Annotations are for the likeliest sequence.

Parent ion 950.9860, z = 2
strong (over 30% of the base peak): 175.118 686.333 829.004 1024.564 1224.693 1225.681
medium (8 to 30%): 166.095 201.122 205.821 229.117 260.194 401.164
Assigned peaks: internal-SL = 201.122, internal-LD = 229.117, y_2 = 260.194, b_4 = 401.164, y_10 = 1024.564, y_12 = 1224.693
Possible peptides:
1. DGLDEFSLAAATHIAELK [0.60]
Precursor neutral mass: 1899.957 Da

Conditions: The sample under study is from Pseudomonas aeruginosa PAO1. Cell pellets lysed in HEPES/SDS, benzonase, DTT/iodoacetamide, magnetic bead (SP3-like) clean-up, trypsin digestion; C18 nanoLC 240-min gradient on Q Exactive, DDA top10 and DIA 24 m/z windows. Experimental condition: material: cells; medium: M9 minimal medium; time: 16 h (mid-log phase). Digestion enzyme: trypsin. Instrument of acquisition: Q Exactive.